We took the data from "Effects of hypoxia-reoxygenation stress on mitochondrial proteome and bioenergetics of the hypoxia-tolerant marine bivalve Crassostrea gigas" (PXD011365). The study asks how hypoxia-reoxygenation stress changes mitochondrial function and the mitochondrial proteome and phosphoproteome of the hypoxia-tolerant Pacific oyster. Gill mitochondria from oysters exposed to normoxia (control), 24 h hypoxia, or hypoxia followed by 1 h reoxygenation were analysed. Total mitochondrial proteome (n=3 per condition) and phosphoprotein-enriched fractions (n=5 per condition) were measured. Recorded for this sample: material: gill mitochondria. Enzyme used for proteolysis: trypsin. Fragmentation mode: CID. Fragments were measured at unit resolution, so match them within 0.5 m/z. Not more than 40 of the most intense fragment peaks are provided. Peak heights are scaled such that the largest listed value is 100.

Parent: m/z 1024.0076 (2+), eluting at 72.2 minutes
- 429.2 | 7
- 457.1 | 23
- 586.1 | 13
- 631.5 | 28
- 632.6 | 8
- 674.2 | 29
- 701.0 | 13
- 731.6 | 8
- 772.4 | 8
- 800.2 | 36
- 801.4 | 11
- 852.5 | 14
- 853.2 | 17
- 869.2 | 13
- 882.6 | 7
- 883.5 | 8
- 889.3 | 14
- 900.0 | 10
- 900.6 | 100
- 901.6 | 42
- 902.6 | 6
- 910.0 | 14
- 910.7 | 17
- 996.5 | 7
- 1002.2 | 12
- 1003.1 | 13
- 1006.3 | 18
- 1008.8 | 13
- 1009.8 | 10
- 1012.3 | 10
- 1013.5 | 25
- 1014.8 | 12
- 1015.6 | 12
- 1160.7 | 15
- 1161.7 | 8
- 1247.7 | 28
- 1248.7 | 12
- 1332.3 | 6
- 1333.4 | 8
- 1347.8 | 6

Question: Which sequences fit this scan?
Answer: [+42.0106]-ADDIEDVSFLPGDTLNRK - 0.99

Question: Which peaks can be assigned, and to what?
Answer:
429.2 → a4
457.1 → b4
586.1 → b5
631.5 → y5
632.6 → y5 M+1
674.2 → y12 2+
701.0 → b6
731.6 → y13 2+
772.4 → a7
800.2 → b7
801.4 → b7 M+1
852.5 → y15 2+
869.2 → b8-H2O
882.6 → y8-H2O
883.5 → y8-NH3
900.6 → y8
901.6 → y8 M+1
910.0 → y16 2+
996.5 → y9-NH3
1013.5 → y9
1014.8 → precursor-H2O 2+
1160.7 → y10
1161.7 → y10 M+1
1247.7 → y11
1248.7 → y11 M+1

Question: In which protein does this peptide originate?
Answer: Aminopeptidase (A0A8W8I7V6), residues 2 to 19; number of other genes with the same peptide: 1.